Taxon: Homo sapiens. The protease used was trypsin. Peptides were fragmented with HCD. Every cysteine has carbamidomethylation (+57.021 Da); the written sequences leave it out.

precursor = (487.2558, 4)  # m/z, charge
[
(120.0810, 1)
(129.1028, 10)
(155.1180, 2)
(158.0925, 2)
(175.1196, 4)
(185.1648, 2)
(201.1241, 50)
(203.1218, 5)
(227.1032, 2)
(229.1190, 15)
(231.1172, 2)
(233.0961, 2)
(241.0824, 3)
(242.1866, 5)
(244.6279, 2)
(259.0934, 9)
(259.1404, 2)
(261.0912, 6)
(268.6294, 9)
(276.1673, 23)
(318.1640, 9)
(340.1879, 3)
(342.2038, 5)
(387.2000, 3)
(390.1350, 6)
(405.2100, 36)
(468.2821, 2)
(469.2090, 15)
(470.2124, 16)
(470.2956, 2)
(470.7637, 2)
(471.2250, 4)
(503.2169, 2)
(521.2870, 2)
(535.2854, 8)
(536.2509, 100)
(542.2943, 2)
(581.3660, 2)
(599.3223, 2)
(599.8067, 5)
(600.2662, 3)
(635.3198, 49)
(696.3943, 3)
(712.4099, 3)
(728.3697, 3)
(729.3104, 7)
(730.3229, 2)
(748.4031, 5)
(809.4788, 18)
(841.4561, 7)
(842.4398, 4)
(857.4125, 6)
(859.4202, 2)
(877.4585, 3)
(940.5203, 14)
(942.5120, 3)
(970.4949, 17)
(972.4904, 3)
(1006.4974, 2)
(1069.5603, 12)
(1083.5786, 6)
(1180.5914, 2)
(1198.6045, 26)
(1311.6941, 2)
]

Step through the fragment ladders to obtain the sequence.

Converting the precursor at m/z 487.2558 (4+) to neutral mass gives 1944.994 Da.

y series, reading in from the C-terminus, initial value water plus a proton (19.018):
y1 175.1196: +156.1018 = R
y2 276.1673: +101.0477 = T
y3 405.2100: +129.0427 = E
y4 536.2509: +131.0409 = M
y5 635.3198: +99.0689 = V
y6 748.4031: +113.0833 = L/I
y8 1006.4974: +258.0943 = perhaps E + E
Gap from the last y ion to MH+: 939.50 = residues left unassigned

The b ions, taken from the N-terminus, build up from a proton (1.007):
b2 229.1190: +228.1117 = tentatively D + L/I, or E + V, or M + P, order unknown
b3 342.2038: +113.0848 = L/I
b4 470.2956: +128.0918 = K
b6 696.3943: +226.0987 = tentatively E + P, order unknown
b7 809.4788: +113.0845 = L/I
b8 940.5203: +131.0415 = M
b9 1069.5603: +129.0400 = E
b10 1198.6045: +129.0442 = E
b11 1311.6941: +113.0896 = L/I

Putting the steps together: <gap 228.1117>LK<gap 226.0987>LMEELVMETR. This is not a full sequence. L = Leu or Ile.

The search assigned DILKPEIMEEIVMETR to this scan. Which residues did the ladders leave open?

The gap of 228.1117 is DI, calculated 228.111.
The gap of 226.0987 is PE, calculated 226.095.
The peptide's calculated mass is 1944.990 Da.

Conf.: very strong
Assigned peaks:
m/z 158.0925: y1-NH3
m/z 175.1196: y1
m/z 201.1241: a2
m/z 203.1218: int VM-CO
m/z 227.1032: int PE
m/z 229.1190: b2
m/z 231.1172: int VM
m/z 233.0961: int ME-CO
m/z 241.0824: int EE-H2O
m/z 242.1866: int LK
m/z 259.0934: int EE
m/z 259.1404: y2-NH3
m/z 261.0912: int ME
m/z 268.6294: y4++
m/z 276.1673: y2
m/z 318.1640: y5++
m/z 340.1879: b6-NH3++
m/z 342.2038: b3
m/z 387.2000: y3-H2O
m/z 390.1350: int MEE
m/z 405.2100: y3
m/z 468.2821: int LKPE
m/z 470.2956: b4
m/z 470.7637: b8++
m/z 471.2250: int PEIM
m/z 503.2169: int EIME
m/z 535.2854: b9++
m/z 536.2509: y4
m/z 599.8067: b10++
m/z 635.3198: y5
m/z 696.3943: b6
m/z 729.3104: int PEIMEE
m/z 748.4031: y6
m/z 809.4788: b7
m/z 940.5203: b8
m/z 1006.4974: y8
m/z 1069.5603: b9
m/z 1180.5914: b10-H2O
m/z 1198.6045: b10
m/z 1311.6941: b11